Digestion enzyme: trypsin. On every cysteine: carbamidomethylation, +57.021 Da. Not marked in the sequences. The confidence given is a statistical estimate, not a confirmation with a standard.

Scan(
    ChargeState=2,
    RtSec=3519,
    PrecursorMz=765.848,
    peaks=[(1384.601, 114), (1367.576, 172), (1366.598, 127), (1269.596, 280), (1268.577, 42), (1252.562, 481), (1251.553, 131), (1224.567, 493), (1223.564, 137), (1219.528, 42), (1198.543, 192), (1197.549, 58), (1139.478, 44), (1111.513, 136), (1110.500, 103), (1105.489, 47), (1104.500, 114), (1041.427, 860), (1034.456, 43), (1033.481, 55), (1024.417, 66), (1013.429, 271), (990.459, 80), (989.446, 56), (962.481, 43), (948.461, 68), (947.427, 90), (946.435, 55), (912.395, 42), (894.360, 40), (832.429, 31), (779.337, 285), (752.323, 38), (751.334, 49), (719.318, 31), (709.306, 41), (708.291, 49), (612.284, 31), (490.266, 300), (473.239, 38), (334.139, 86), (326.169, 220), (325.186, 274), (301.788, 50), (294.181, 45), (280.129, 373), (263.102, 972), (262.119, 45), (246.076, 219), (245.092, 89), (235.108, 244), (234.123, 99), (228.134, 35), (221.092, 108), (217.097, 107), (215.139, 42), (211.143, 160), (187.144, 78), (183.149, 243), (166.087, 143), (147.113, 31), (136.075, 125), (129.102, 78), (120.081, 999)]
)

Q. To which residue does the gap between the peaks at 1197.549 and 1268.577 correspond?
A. The interval measures 71.028 and matches alanine (A), residue mass 71.037.

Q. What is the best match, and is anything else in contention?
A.
* FDASYDRGEPLNF	confident, 99%

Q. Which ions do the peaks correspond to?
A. y1 +F (166.087) | y2 +N (280.129) | y4 +PL (490.266) | y7 +RGE (832.429) | y10 +SYD (1197.549) | y11 +A (1268.577) | b2 +FD (263.102) | b3 +A (334.139) | b8 (912.395) | b9 +E (1041.427) | b11 +PL (1251.553) | y2-H2O (262.119) | y4-NH3 (473.239) | y12-NH3 (1366.598) | b2-H2O (245.092) | a2 (235.108) | a9 (1013.429) | a11 (1223.564) | int PL-CO (183.149) | int PL (211.143) | int LN (228.134) | int PLN (325.186) | imm. F (120.081) | imm. Y (136.075)

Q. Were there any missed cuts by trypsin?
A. No cut occurred after R7, so the count is 1.

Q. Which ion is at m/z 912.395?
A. m/z 912.395 is due to b8, that is, the first 8 residues (FDASYDRG), charge 1+.